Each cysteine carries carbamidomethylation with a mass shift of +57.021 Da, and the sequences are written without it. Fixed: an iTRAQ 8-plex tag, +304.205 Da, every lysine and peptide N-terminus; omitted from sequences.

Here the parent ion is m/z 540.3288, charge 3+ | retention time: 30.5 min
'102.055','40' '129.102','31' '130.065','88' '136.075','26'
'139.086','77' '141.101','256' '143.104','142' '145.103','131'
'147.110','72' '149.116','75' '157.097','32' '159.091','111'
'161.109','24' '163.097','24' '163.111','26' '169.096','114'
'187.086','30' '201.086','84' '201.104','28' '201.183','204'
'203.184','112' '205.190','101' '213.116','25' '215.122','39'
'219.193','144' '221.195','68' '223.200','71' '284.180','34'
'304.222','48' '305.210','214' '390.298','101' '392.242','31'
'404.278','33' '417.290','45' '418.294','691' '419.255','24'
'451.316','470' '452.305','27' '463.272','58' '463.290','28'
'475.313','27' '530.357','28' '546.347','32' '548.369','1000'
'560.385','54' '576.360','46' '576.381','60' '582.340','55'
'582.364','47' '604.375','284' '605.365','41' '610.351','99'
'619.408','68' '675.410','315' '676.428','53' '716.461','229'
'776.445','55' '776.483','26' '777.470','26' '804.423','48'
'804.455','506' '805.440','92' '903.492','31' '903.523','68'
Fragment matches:
- y1, 451.316
- y2, 548.369
- y3, 619.408
- y4, 716.461
- b1, 418.294
- b2, 604.375
- b3, 675.410
- b4, 804.455
- b5, 903.523
- y2-H2O, 530.357
- a1, 390.298
- a2, 576.381
- PA-CO internal, 141.101
- PA internal, 169.096
- AE internal, 201.086
- Imm-E, 102.055
- Imm-W, 159.091
- cleaved tag, 305.210
Matches: {"IWAEVPAPK": "99%"}
Modified residues: only the fixed ones
Monoisotopic mass: 1617.9704 Da
Intensity explained: 64%
Protein: aldehyde dehydrogenase (NAD(+)) (ALDH7A1, A0ABI7ZYH5)
Location: 176-184
Organism: Felis catus
Observed mass: 1617.965 Da

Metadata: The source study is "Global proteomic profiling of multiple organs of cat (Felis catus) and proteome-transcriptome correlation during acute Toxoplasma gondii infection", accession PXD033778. The origin of the sample is Felis catus. Sample conditions: time: 7 days post-infection. Protease used: trypsin. Mass spectrometer used: TripleTOF 5600.